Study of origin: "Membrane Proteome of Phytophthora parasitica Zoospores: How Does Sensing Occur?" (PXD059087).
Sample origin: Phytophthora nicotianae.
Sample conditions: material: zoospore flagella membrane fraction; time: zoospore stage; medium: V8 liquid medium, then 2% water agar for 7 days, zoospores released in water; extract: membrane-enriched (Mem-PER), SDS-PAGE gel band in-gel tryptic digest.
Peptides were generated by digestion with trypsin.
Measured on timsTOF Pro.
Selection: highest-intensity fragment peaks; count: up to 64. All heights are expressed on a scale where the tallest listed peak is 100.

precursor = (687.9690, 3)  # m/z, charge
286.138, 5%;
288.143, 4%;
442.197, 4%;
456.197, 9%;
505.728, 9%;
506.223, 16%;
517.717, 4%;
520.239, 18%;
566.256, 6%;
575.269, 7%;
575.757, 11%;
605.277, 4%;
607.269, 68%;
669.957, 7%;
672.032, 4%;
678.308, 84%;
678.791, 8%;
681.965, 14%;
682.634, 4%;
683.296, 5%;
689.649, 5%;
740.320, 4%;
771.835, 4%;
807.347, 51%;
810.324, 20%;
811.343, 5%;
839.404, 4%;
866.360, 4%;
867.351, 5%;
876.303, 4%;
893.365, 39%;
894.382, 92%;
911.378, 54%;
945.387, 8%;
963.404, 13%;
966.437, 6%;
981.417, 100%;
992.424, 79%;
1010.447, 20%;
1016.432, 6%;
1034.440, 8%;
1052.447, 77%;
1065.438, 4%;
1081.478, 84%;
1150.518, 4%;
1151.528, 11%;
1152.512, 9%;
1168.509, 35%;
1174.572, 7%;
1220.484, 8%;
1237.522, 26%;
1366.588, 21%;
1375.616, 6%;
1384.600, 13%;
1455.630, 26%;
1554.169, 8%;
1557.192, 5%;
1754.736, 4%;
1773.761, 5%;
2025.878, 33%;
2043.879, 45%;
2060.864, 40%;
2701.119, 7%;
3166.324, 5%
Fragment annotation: 456.197 -> b8(2+) | 505.728 -> b9(2+) | 517.717 -> y10-H2O(2+) | 520.239 -> y4 | 566.256 -> b5 | 575.757 -> b11-H2O(2+) | 607.269 -> y5 | 678.308 -> y6 | 681.965 -> prec-H2O(3+) | 740.320 -> y14-NH3(2+) | 771.835 -> b15(2+) | 807.347 -> y7 | 810.324 -> b7 | 893.365 -> b8-H2O | 894.382 -> y8 | 911.378 -> b8 | 963.404 -> y9-H2O | 981.417 -> y9 | 992.424 -> b9-H2O | 1010.447 -> b9 | 1034.440 -> y10-H2O | 1052.447 -> y10 | 1081.478 -> b10 | 1150.518 -> b11-H2O | 1151.528 -> y11 | 1168.509 -> b11 | 1237.522 -> b12-H2O | 1366.588 -> b13-H2O | 1384.600 -> b13 | 1455.630 -> b14
Peptide matches: {"VHDDVN(deam)ETVASSEASEESR": 0.95}
Molecular formula: C81H128N24O39
Monoisotopic mass: 2060.8771 Da
Precursor error: +3.9 ppm
Intensity explained: 77%
Backbone bonds with an ion: 10 of 18
Protein's organism: Phytophthora nicotianae